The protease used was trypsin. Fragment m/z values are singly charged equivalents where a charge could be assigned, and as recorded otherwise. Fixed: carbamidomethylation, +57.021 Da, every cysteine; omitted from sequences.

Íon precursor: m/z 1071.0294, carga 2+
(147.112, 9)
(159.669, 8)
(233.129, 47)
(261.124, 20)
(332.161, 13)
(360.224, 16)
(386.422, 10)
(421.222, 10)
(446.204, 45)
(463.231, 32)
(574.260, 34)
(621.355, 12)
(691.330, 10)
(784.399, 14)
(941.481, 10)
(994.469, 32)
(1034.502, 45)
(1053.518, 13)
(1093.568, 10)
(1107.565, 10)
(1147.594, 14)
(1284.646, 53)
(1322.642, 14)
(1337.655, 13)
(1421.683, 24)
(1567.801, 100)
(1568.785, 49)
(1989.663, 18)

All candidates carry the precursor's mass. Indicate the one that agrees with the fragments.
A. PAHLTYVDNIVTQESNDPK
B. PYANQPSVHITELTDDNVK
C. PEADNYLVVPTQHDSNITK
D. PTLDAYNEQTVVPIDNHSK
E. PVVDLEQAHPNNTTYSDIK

Option B, PYANQPSVHITELTDDNVK. Matched b and y fragment ions: 1 for A, 15 for B, 1 for C, 1 for D and 1 for E.

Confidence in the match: 99%
Ions assigned: {"y1": 147.112, "y3": 360.224, "y6": 691.330, "y9": 1034.502, "y10": 1147.594, "y11": 1284.646, "y14": 1567.801, "y14^2": 784.399, "b2": 261.124, "b3": 332.161, "b4": 446.204, "b5": 574.260, "b9": 994.469, "b10": 1107.565, "b12": 1337.655, "a2": 233.129, "int. PSVH": 421.222}